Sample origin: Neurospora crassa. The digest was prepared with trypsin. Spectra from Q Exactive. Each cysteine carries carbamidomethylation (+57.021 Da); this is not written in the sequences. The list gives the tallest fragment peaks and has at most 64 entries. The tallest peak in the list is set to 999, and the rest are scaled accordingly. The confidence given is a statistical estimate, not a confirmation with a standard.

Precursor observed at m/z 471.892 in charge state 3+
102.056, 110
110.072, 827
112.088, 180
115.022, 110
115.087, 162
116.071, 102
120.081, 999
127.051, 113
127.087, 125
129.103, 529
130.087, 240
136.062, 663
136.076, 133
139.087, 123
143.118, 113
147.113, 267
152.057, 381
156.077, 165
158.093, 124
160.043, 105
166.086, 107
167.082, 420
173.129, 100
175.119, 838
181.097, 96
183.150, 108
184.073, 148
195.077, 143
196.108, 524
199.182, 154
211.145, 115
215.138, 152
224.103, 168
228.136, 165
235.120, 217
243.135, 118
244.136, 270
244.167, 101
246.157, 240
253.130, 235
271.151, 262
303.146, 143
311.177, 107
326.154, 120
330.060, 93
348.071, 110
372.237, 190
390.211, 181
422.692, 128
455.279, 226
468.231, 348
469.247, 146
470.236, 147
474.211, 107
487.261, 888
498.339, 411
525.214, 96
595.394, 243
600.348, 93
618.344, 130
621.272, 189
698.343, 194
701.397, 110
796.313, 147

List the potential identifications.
{"RNS(+79.97)QFTLPTNR": 0.98}

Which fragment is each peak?
112.09 imm. R-NH3 | 120.08 imm. F | 158.09 y1-NH3 | 175.12 y1 | 244.14 y4^2 | 271.15 b2 | 390.21 y3 | 468.23 b4-H3PO4 | 469.25 y4-H2O | 470.24 y4-NH3 | 487.26 y4 | 600.35 y5 | 701.40 y6 | 796.31 b6-H2O